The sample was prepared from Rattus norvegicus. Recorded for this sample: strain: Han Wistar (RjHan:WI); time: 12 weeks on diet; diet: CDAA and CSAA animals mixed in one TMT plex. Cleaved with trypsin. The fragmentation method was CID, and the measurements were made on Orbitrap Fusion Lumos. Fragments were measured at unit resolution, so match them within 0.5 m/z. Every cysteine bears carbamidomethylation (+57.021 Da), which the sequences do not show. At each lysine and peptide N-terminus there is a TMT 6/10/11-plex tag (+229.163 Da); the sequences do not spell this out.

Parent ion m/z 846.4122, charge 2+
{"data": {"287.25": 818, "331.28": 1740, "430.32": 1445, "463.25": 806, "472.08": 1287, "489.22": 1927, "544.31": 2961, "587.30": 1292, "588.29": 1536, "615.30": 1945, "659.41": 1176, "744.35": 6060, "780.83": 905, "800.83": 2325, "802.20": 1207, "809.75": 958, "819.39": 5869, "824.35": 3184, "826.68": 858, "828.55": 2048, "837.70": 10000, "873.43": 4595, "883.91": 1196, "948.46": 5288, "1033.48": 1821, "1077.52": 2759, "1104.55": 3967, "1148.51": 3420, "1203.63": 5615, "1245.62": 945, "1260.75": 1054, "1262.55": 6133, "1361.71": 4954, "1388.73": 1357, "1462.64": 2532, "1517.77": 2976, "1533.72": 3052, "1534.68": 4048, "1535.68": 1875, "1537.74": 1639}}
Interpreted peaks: 331.28 -> b1 | 430.32 -> b2 | 489.22 -> y4 | 544.31 -> b3 | 587.30 -> a4 | 588.29 -> y5 | 615.30 -> b4 | 659.41 -> y6 | 744.35 -> b5 | 819.39 -> y7 | 837.70 -> precursor-H2O^2 | 873.43 -> b6 | 948.46 -> y8 | 1033.48 -> b7 | 1077.52 -> y9 | 1104.55 -> b8 | 1148.51 -> y10 | 1203.63 -> b9 | 1245.62 -> y11-NH3 | 1260.75 -> b10 | 1262.55 -> y11 | 1361.71 -> y12 | 1388.73 -> b11 | 1517.77 -> b12
Likeliest peptide: TVNAEECAVGQER
Match probability: 99%
Formula: C65[13C]4H115N20[15N]O26S | Intensity explained: 74% | Bonds covered: 12 of 12 | Protein: Enoyl-CoA delta isomerase 2 (Eci3, A0A0G2K277) | Location: 323-335 | Species: Rattus norvegicus | Observed mass: 1690.810 Da | Peptide ends: one end was not made by the enzyme